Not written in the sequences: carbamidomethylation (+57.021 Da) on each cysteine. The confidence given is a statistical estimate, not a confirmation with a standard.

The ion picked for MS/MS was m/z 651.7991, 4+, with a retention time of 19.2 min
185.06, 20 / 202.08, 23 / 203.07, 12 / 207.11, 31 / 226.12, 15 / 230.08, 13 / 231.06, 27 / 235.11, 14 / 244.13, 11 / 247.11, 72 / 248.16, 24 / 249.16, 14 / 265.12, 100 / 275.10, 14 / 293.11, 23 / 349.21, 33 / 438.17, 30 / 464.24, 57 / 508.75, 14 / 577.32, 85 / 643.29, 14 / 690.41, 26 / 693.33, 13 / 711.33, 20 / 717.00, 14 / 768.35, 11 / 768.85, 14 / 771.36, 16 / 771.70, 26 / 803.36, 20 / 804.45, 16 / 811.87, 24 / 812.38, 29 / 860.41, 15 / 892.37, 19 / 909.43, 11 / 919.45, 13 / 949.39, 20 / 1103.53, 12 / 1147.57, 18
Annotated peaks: 202.08: int ND-CO; 203.07: int DD-CO; 207.11: int YA-CO; 230.08: int ND; 231.06: int DD; 235.11: int YA; 244.13: int DK; 248.16: y2; 265.12: a2; 275.10: b2-H2O; 293.11: b2; 349.21: y3; 438.17: b3-H2O; 464.24: y4; 508.75: y9-NH3²⁺; 577.32: y5; 690.41: y6; 693.33: y18³⁺; 717.00: y19³⁺; 771.36: y20³⁺; 771.70: y20³⁺ iso1; 804.45: y7; 860.41: y15²⁺; 949.39: b16-NH3²⁺; 1147.57: y10
Best match: EYYADDKNTNDKNNDNIIDTTK
Confidence: 99%
Modifications: none | Elemental formula: C108H166N30O45 | Error: +1.9 ppm | Bond coverage: 11 of 21 | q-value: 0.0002 | Observed mass: 2603.167 Da

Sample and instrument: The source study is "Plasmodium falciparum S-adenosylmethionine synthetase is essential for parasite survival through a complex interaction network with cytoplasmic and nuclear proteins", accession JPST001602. Sample details: organism: Plasmodium falciparum; strain: NF54; extract: streptavidin pull-down of biotinylated proteins; method: nanoLC-MS/MS Orbitrap Exploris 480 DDA positive mode. Proteins were cut into peptides with trypsin. These are HCD spectra.